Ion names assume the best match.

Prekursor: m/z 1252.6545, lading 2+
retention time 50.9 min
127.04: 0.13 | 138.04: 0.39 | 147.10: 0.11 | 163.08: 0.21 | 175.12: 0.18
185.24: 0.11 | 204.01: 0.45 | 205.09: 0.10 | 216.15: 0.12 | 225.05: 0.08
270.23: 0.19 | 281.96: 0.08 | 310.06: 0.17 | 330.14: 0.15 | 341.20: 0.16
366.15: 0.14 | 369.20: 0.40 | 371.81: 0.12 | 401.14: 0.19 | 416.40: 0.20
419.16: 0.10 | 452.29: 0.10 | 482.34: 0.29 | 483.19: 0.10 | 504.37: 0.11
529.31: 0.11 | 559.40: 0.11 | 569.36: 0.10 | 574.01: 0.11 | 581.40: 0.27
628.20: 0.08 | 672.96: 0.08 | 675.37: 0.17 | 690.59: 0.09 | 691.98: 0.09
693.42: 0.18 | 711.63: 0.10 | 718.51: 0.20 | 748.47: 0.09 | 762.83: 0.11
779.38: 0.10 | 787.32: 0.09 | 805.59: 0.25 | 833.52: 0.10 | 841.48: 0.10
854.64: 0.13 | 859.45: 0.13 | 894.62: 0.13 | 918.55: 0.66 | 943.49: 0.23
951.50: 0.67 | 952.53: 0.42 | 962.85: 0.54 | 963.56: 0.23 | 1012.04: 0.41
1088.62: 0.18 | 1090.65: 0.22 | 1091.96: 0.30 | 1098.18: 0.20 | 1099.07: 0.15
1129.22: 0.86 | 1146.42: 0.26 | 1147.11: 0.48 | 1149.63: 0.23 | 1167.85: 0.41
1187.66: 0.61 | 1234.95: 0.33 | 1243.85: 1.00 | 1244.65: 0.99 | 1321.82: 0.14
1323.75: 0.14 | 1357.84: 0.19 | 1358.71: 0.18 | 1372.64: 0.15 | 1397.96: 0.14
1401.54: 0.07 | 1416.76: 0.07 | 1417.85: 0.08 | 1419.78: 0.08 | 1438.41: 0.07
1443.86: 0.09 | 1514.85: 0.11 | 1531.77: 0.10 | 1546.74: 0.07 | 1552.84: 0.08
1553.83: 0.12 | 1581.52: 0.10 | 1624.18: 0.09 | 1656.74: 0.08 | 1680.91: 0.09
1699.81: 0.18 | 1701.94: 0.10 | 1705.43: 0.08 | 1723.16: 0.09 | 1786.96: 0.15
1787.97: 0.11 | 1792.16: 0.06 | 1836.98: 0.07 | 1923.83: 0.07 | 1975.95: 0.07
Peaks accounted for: 175.12 [y1 +R] | 416.40 [y3 +IQ] | 529.31 [y4 +I] | 779.38 [y6 +SY] | 1443.86 [y12] | 1514.85 [y13 +A] | 1699.81 [y15 +GQ] | 1786.96 [y16 +S] | 1923.83 [y17 +H] | 962.85 [y17²⁺] | 1012.04 [y18²⁺ +V] | 270.23 [b3 +LVG] | 369.20 [b4 +V] | 482.34 [b5 +L] | 581.40 [b6 +V] | 718.51 [b7 +H] | 805.59 [b8 +S] | 1975.95 [b19] | 675.37 [y5-NH3] | 1088.62 [y8-NH3] | 787.32 [b8-H2O] | 1187.66 [b13-H2O] | 185.24 [a2] | 341.20 [a4] | 690.59 [a7] | 1243.85 [precursor-H2O²⁺] | 483.19 [b5 M+1] | 1787.97 [y16 M+1]
Sequence: LVGVLVHSGQASGGHYYSYIIQR, 0.99
PTMs: none
Precursor mass error: -1.1 ppm
Intensity explained: 32%
Bonds covered: 12 of 22

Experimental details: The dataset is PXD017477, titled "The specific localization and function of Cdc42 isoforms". The sample derives from Homo sapiens. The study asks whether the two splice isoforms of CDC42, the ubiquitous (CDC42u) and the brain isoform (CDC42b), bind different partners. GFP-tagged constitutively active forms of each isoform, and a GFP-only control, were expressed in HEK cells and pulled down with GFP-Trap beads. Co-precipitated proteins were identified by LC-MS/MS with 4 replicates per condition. Sample details: strain: HEK; material: cell lysate; extract: GFP-Trap immunoprecipitation, on-bead trypsin/LysC digest; time: 2 days after transfection. Protease used: trypsin. Instrument and fragmentation method: Orbitrap Fusion, HCD. Low-resolution MS/MS; allow 0.5 m/z on fragment masses.